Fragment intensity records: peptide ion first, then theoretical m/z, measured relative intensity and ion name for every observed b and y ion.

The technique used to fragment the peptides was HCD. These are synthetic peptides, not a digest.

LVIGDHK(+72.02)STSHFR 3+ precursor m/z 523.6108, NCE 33
175.119 : 48% [y1]
213.160 : 25% [b2]
230.127 : 2% [y3++]
322.187 : 8% [y2]
459.246 : 7% [y3]
467.741 : 4% [y7++]
536.270 : 36% [y8++]
546.278 : 10% [y4]
593.784 : 11% [y9++]
622.294 : 47% [y10++]
624.323 : 3% [b11++]
647.326 : 10% [y5]
678.836 : 100% [y11++]
728.371 : 20% [y12++]
734.358 : 49% [y6]
934.474 : 29% [y7]
1071.533 : 3% [y8]
1243.581 : 2% [y10]

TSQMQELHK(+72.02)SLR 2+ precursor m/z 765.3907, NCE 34
175.119 : 52% [y1]
189.087 : 9% [b2]
288.203 : 12% [y2]
317.146 : 29% [b3]
375.235 : 43% [y3]
413.251 : 3% [y6++]
448.186 : 12% [b4]
477.772 : 2% [y7++]
541.801 : 4% [y8++]
575.351 : 56% [y4]
576.245 : 6% [b5]
607.322 : 20% [y9++]
671.351 : 8% [y10++]
705.287 : 6% [b6]
712.410 : 91% [y5]
714.867 : 19% [y11++]
825.494 : 72% [y6]
954.537 : 94% [y7]
955.430 : 7% [b8]
1082.595 : 100% [y8]
1155.546 : 6% [b9]
1213.636 : 85% [y9]
1242.578 : 3% [b10]
1341.694 : 12% [y10]

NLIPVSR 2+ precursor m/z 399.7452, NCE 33
175.119 : 15% [y1]
228.134 : 28% [b2]
229.640 : 10% [y4++]
262.151 : 4% [y2]
286.182 : 1% [y5++]
341.218 : 10% [b3]
361.219 : 4% [y3]
458.272 : 100% [y4]
571.356 : 28% [y5]
684.440 : 1% [y6]

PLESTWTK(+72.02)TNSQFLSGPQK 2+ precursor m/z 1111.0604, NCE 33
211.144 : 100% [b2]
340.187 : 78% [b3]
372.224 : 67% [y3]
429.246 : 55% [y4]
516.278 : 90% [y5]
629.362 : 42% [y6]
776.430 : 56% [y7]
991.521 : 42% [y9]
1105.564 : 44% [y10]
1206.611 : 64% [y11]
1507.775 : 82% [y13]

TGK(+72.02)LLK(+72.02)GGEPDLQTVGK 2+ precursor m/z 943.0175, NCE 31
147.113 : 15% [y1]
159.076 : 12% [b2]
204.134 : 20% [y2]
303.203 : 3% [y3]
359.193 : 100% [b3]
404.250 : 11% [y4]
472.277 : 41% [b4]
532.309 : 8% [y5]
585.361 : 11% [b5]
645.393 : 11% [y6]
785.477 : 10% [b6]
791.920 : 4% [b14++]
841.454 : 11% [b15++]
842.498 : 1% [b7]
857.473 : 18% [y8]
986.515 : 1% [y9]
1043.537 : 3% [y10]
1100.558 : 36% [y11]
1125.615 : 1% [b10]
1300.674 : 16% [y12]
1413.758 : 11% [y13]